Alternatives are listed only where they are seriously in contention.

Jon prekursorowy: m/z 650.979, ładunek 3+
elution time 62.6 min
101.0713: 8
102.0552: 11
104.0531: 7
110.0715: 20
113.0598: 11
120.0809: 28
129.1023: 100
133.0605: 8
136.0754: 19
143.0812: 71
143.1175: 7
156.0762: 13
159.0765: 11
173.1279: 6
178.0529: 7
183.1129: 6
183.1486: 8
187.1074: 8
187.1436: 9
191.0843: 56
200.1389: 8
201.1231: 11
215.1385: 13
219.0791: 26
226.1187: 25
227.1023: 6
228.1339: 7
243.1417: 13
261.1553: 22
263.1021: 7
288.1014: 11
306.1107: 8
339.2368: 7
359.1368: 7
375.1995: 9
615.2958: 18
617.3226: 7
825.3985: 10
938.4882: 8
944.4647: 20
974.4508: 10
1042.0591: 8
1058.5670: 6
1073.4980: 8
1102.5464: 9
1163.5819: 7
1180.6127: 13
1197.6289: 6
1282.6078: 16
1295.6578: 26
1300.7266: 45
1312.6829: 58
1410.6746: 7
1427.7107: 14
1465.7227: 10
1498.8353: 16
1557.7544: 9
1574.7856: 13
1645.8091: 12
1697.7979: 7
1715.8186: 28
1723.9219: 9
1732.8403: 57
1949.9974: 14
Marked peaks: y1 +N at 133.0605, y2 +K at 261.1553, y3 +N at 375.1995, y5 +EI at 617.3226, y8 +NQD at 974.4508, y9 +K at 1102.5464, y11 +PL at 1312.6829, y12 +D at 1427.7107, y13 +F at 1574.7856, y14 +A at 1645.8091, y15 +S at 1732.8403, b2 +SM at 219.0791, b3 +S at 306.1107, y10-H2O at 1197.6289, y11-NH3 at 1295.6578, y12-NH3 at 1410.6746, y13-NH3 at 1557.7544, y15-NH3 at 1715.8186, b3-H2O at 288.1014, b4-H2O at 359.1368, b10-H2O at 1073.4980, a2 at 191.0843, internal SA at 159.0765, internal IN-CO at 200.1389, internal IN at 228.1339, internal FD at 263.1021, internal PLK at 339.2368, Imm-Q at 101.0713, Imm-E at 102.0552, Imm-M at 104.0531, Imm-F at 120.0809
Candidates:
* SMSAFDPLKNQDEINKN - confident
PTMs: none | Formula: C82H131N23O30S | Theoretical neutral mass: 1949.9153 Da | Matched intensity: 47% | Backbone bonds with an ion: 11 of 16 | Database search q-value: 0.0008 | Neutral mass: 1949.915 Da | Order not fixed by the main ion series: S1-M2, P7-L8, N10-D12, E13-I14

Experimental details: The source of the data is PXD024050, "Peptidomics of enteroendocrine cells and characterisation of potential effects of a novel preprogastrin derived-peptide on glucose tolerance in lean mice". The sample material stems from Mus musculus. No digest: the peptides were measured without adding a protease. Data acquired on Q Exactive.